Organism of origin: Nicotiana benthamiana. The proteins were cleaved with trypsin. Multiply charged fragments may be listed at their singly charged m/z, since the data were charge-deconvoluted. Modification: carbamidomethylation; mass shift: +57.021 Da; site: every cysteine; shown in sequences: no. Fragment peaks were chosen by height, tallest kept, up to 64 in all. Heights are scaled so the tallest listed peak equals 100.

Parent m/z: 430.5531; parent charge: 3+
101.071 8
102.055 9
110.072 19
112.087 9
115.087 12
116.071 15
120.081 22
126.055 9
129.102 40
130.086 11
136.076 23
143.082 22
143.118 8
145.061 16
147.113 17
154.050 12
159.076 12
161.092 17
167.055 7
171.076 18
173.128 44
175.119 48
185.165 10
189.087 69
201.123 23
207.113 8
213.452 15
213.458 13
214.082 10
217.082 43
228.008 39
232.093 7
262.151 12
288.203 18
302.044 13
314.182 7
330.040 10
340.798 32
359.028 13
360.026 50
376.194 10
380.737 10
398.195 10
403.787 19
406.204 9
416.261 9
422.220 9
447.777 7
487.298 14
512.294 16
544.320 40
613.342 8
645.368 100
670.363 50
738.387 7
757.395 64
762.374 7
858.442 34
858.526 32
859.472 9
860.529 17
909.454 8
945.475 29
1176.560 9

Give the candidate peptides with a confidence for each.
LSGSSTSGTSHLR
Estimated confidence: confident

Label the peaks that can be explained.
y7 757.395, y6 670.363, y1 175.119, a2 173.128, y8 858.442, y9 945.475, b2 201.123, immonium H 110.072, y2 288.203, y4 512.294, internal-SGS-H2O 214.082, y12 1176.560, immonium R-NH3 112.087, y5 613.342, internal-SGS 232.093

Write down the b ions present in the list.
b2.

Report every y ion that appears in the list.
y1, y2, y4, y5, y6, y7, y8, y9 and y12.

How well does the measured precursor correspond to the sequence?
The m/z should be 430.5530 in theory, so the error is +0.3 ppm.

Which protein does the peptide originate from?
Zinc finger BED domain-containing protein RICESLEEPER 1-like (LOC104246804, A0A1U7YP35, Nicotiana sylvestris), residues 43 to 55; number of other genes with the same peptide: 3.